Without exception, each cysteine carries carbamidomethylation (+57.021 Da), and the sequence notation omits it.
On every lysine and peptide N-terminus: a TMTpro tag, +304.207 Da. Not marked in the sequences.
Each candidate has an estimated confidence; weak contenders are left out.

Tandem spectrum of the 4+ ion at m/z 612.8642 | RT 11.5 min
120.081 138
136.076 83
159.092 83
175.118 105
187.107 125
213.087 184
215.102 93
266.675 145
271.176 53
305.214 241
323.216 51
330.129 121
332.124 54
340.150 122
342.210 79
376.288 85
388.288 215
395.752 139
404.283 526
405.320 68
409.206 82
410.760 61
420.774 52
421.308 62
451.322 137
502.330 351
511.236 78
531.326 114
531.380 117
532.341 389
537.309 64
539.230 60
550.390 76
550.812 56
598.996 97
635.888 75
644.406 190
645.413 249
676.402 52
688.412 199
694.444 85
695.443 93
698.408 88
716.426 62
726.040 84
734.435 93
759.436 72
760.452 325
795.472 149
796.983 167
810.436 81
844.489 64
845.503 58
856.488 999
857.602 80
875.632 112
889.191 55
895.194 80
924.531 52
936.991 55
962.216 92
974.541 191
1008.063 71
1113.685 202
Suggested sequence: VQIDVDVSKPDLTAALR [confident]
PTMs: only the fixed ones; Theoretical neutral mass: 2447.4245 Da; Precursor error: +1.3 ppm; Bonds covered: 11 of 16; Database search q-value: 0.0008; Protein's organism: Homo sapiens; Precursor neutral mass: 2447.428 Da; Specificity: one end was not made by the enzyme
Fragment matches: 175.118 [y1], 187.107 [VS internal], 213.087 [PD internal], 215.102 [DV internal], 271.176 [y2-NH3], 305.214 [intact tag], 330.129 [DVD internal], 342.210 [y3-NH3], 376.288 [a1], 404.283 [b1], 531.326 [y5], 532.341 [b2], 635.888 [y9-H2O²⁺], 644.406 [y6], 688.412 [y10²⁺], 734.435 [DVSK internal], 759.436 [y7], 760.452 [b4], 795.472 [y12²⁺], 796.983 [b9²⁺], 845.503 [b10²⁺], 856.488 [y8], 974.541 [b6]

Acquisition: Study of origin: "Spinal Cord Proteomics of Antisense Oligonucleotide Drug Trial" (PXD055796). Biological source: Homo sapiens. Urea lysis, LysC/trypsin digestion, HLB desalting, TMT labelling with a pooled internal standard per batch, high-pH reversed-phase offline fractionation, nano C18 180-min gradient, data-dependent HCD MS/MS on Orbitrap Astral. Experimental condition: run type: fraction series; material: spinal cord tissue; extract: high-pH reversed-phase peptide fraction; fraction: 06. The digesting enzyme was trypsin. Tandem mass spectra were obtained on Orbitrap Astral by means of HCD fragmentation.